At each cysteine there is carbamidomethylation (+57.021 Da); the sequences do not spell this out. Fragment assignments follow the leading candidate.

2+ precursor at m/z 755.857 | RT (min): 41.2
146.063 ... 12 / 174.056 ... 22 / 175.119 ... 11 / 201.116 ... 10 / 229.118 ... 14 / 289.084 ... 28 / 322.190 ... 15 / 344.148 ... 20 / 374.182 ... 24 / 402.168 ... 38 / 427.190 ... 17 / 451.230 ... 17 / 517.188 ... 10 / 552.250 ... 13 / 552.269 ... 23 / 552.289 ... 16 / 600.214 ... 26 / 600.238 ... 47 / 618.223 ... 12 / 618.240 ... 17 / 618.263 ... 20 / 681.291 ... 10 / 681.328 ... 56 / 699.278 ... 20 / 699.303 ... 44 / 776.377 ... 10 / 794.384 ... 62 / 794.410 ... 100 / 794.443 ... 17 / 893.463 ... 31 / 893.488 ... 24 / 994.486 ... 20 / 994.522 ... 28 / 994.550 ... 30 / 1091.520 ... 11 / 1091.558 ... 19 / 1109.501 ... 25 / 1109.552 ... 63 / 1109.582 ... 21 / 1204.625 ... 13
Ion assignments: y1 +R = 175.119 | y2 +F = 322.190 | y3 +E = 451.230 | y4 +T = 552.269 | y5 +E = 681.328 | y6 +L = 794.410 | y7 +V = 893.463 | y8 +T = 994.522 | y9 +D = 1109.552 | b1 +(ac)-M = 174.056 | b2 +D = 289.084 | b3 +L = 402.168 | b4 +D = 517.188 | b5 +T = 618.240 | y9-H2O = 1091.520 | y10-H2O = 1204.625 | b5-H2O = 600.238 | b6-H2O = 699.303 | a1 = 146.063 | int DL = 229.118 | int DLD = 344.148
Top hit: (ac)-MDLDTVLETEFR [99%]
Modified residues: acetylation on the N-terminus
Bonds covered: 11 of 11
Stretches of unproven order: none

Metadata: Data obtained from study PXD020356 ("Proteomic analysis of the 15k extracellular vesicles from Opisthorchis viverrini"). Source organism: Opisthorchis viverrini. The study characterises the proteome of the larger extracellular vesicles (microvesicles pelleting at 15,000 g) released by the liver fluke Opisthorchis viverrini. Vesicles were split into surface-exposed peptides, luminal cargo and membrane-associated proteins, and each fraction was analysed by LC-MS/MS. Sample conditions: material: extracellular vesicles pelleting at 15,000 g (microvesicles); extract: EV cargo (luminal) proteins. The protein sample was treated with trypsin for digestion. The spectra were recorded on TripleTOF 6600.